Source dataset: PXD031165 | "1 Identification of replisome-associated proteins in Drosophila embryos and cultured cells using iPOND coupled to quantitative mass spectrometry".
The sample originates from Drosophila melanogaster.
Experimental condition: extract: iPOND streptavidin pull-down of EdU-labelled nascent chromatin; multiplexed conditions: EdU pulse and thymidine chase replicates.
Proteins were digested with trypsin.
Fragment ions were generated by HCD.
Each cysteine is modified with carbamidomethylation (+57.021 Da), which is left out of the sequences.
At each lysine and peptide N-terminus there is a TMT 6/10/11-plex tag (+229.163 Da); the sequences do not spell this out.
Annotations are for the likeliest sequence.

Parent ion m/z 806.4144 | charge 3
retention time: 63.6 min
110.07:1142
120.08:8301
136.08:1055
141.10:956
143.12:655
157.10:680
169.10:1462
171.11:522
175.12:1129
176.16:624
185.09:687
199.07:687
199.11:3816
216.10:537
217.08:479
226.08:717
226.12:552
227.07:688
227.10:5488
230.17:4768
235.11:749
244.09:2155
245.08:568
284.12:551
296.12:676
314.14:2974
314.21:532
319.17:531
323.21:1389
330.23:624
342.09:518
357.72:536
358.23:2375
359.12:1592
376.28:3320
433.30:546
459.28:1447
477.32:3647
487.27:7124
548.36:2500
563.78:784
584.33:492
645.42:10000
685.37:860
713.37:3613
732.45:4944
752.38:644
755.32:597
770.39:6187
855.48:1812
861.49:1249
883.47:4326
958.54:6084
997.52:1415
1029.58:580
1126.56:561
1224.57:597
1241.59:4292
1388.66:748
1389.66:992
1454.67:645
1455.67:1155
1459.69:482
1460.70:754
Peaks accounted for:
| m/z | ion |
|---|---|
| 376.28 | y1 |
| 477.32 | y2 |
| 548.36 | y3 |
| 645.42 | y4 |
| 323.21 | y4²⁺ |
| 732.45 | y5 |
| 861.49 | y6 |
| 958.54 | y7 |
| 1029.58 | y8 |
| 358.23 | b1 |
| 487.27 | b2 |
| 584.33 | b3 |
| 713.37 | b4 |
| 770.39 | b5 |
| 883.47 | b6 |
| 997.52 | b7 |
| 1126.56 | b8 |
| 1241.59 | b9 |
| 1388.66 | b10 |
| 1459.69 | b11 |
| 314.21 | y4-H2O²⁺ |
| 357.72 | y5-H2O²⁺ |
| 752.38 | b5-H2O |
| 1224.57 | b9-NH3 |
| 330.23 | a1 |
| 459.28 | a2 |
| 685.37 | a4 |
| 855.48 | a6 |
| 141.10 | internal AP-CO |
| 143.12 | internal GL-CO |
| 157.10 | internal SP-CO |
| 169.10 | internal AP |
| 171.11 | internal GL |
| 185.09 | internal SP |
| 199.07 | internal ES-H2O |
| 199.11 | internal EP-CO |
| 216.10 | internal NE-CO |
| 217.08 | internal ES |
| 226.08 | internal NE-H2O |
| 227.07 | internal ED-H2O |
| 227.10 | internal EP |
| 244.09 | internal NE |
| 245.08 | internal ED |
| 284.12 | internal PEG |
| 296.12 | internal PES-H2O |
| 314.14 | internal PES |
| 359.12 | internal NED |
| 120.08 | Imm-F |
| 230.17 | tag ion |
| 1389.66 | b10 13C |
| 1460.70 | b11 13C |
Ranked matches:
1. QEPEGLNEDFAPESPATK	99%
Modifications: only the fixed ones
Chemical formula: C100[13C]8H167N23[15N]2O37
Monoisotopic mass: 2416.2164 Da
Cleavages seen: 17 of 17
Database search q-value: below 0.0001
Protein match: Aspartyl-tRNA synthetase, mitochondrial, isoform D (AspRS-m, M9PDL2)
Protein's organism: Drosophila melanogaster
Residues the ladder does not order: none